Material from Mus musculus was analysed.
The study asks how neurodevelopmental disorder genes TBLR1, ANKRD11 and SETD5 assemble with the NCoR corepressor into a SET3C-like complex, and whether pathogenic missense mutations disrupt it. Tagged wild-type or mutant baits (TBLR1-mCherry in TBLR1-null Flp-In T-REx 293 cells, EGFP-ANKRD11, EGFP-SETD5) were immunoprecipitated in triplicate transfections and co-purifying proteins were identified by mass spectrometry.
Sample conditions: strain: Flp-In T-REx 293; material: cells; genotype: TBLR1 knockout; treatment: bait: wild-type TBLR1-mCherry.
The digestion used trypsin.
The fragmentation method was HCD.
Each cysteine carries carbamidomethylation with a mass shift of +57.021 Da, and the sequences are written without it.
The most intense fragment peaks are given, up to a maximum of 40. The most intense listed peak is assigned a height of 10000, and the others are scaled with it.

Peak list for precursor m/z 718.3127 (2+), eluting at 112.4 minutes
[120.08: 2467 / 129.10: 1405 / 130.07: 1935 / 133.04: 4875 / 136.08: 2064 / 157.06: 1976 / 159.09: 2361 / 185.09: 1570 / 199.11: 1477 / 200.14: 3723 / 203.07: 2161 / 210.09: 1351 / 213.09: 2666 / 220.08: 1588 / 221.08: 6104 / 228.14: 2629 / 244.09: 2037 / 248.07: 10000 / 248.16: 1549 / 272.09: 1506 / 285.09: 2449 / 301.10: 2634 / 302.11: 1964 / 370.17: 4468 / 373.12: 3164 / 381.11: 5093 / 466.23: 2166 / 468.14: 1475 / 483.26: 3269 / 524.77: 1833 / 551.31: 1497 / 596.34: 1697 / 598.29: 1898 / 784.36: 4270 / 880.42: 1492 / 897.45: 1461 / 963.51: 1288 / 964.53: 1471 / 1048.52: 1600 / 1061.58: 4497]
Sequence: WDPTGNLLASCSD
Confidence in the match: 99%
PTMs: only the fixed ones
Precursor error: +1.6 ppm
Share of listed intensity explained: 36%
Bond coverage: 6 of 12
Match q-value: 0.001
Observed mass: 1434.611 Da
Termini: one end was not made by the enzyme
Order not shown by the fragments: W1-D2, P3-L7, S12-D13
Fragment annotation:
133.04  C(cam) immonium
159.09  W immonium
203.07  y2-H2O+
221.08  y2+
302.11  b2+
370.17  int(PTGN)
381.11  y3+
468.14  y4+
596.34  int(PTGNLL)
784.36  b7+
880.42  b8-NH3+
897.45  b8+